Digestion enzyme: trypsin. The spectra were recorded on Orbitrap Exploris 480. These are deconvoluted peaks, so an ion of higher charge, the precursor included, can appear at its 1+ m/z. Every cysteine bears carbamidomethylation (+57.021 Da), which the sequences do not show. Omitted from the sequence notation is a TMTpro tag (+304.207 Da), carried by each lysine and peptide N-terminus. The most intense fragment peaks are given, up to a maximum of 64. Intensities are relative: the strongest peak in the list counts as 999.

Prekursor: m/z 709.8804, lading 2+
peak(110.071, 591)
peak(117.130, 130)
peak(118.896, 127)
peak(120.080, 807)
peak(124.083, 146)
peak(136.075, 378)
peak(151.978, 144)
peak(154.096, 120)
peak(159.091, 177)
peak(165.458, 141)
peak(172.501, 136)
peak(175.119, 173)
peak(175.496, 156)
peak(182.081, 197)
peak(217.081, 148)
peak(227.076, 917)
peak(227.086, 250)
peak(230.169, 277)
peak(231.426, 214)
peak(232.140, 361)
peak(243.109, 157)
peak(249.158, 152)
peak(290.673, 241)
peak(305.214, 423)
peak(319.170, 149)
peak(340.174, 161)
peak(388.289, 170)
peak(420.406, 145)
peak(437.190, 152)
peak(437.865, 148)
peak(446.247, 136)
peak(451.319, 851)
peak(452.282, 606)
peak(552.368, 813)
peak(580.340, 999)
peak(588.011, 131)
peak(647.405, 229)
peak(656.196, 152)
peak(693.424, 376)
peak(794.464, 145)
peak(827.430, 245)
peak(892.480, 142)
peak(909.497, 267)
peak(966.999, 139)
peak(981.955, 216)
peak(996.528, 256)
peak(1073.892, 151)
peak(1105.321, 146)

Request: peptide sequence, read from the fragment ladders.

The precursor at m/z 709.8804, charge 2+, has a neutral mass of 1417.746 Da.

b fragments, read from the N-terminus, starting with one proton (1.007):
b1 452.282: +451.275 = F with the terminal +304.21
b2 580.340: +128.058 = Q
b3 693.424: +113.084 = L/I
b4 794.464: +101.040 = T
b5 909.497: +115.033 = D
b6 996.528: +87.031 = S
Final b -> MH+ less water: 404.21 = a stretch of undetermined residues

Combined: FQLTDS(404.21 Da). These steps give only the mass of each gap. L = Leu or Ile.

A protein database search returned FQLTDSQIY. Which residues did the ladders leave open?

The gap of 404.21 is QIY, calculated 404.206.
Whole peptide: calculated 1417.741 Da, measured 1417.746.

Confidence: 99%
Identified fragments:
  120.080 F immonium
  136.075 Y immonium
  182.081 y1
  305.214 cleaved tag
  452.282 b1
  580.340 b2
  693.424 b3
  794.464 b4
  892.480 b5-NH3
  909.497 b5
  996.528 b6